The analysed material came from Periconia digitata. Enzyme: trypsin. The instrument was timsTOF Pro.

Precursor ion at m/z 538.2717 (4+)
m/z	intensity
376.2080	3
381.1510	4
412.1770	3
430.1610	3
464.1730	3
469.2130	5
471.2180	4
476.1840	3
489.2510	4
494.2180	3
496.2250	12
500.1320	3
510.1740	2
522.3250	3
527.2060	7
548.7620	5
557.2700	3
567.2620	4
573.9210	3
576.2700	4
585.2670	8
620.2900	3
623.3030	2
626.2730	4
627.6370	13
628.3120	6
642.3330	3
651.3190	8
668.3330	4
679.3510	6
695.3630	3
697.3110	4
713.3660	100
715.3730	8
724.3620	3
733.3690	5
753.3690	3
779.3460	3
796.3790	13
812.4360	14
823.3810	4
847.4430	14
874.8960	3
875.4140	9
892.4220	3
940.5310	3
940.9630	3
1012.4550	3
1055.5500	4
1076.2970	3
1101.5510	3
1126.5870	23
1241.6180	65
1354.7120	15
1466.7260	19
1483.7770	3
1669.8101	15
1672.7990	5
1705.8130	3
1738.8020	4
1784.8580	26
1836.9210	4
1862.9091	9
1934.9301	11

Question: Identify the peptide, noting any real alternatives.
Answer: VVAPNGEELDADKVPNFHAK - 99%

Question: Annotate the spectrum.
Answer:
376.2080,y10^3
496.2250,int PNFH
527.2060,int PNGEE
557.2700,y15^3
567.2620,int PNFHA
627.6370,y17^3
651.3190,y18^3
713.3660,y6
733.3690,y13-18^2
779.3460,b8-17
796.3790,b8
812.4360,y7
892.4220,y16^2
940.5310,y8
940.9630,y17^2
1055.5500,y9
1126.5870,y10
1241.6180,y11
1354.7120,y12
1466.7260,y13-17
1483.7770,y13
1669.8101,y15
1862.9091,y17-18
1934.9301,y18-17

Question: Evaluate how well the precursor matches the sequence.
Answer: m/z (calc) = 538.2774; error = -10.5 ppm.

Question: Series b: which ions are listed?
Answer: b8.